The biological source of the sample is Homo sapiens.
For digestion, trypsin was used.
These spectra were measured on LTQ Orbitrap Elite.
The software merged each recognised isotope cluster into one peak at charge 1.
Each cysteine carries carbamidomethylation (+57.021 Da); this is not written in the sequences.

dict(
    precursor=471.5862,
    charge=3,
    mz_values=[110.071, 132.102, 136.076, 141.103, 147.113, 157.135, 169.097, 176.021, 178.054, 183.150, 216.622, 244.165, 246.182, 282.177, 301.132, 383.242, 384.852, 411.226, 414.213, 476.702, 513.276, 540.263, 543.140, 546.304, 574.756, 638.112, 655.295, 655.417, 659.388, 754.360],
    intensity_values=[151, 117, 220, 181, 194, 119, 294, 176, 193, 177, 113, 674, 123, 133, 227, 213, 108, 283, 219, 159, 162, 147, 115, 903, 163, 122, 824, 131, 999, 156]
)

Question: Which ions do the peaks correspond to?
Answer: {"147.113": "y1 +K", "246.182": "y2 +V", "383.242": "y3 +H", "546.304": "y4 +Y", "659.388": "y5 +I", "169.097": "b2 +PA", "411.226": "b4 +LE", "540.263": "b5 +E", "655.295": "b6 +D", "754.360": "b7 +V", "141.103": "a2", "301.132": "int(YH)", "414.213": "int(IYH)", "110.071": "imm. H", "136.076": "imm. Y"}

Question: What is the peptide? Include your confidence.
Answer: PALEEDVIYHVK 0.99

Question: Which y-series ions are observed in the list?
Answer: y1, y2, y3, y4 and y5.